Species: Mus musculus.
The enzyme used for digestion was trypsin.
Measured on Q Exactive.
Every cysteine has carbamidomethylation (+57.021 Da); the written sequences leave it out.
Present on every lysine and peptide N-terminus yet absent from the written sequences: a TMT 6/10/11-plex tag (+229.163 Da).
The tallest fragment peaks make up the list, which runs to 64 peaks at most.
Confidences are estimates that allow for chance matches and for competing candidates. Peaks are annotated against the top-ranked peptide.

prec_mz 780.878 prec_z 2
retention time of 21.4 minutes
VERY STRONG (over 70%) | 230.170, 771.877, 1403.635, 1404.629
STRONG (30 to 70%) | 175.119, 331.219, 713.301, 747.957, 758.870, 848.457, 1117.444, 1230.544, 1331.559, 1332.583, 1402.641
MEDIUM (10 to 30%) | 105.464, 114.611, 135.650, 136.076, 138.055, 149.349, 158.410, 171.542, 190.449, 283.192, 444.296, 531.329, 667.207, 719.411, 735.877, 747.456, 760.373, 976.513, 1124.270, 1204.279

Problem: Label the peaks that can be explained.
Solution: y1 175.119; y5 713.301; y9 1117.444; y10 1230.544; b1 331.219; b2 444.296; b3 531.329; b5 719.411; b6 848.457; b7 976.513; precursor-18^2 771.877; immonium Y 136.076; tag ion 230.170

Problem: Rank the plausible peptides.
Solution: TLSTSEQCYSR, probability 0.99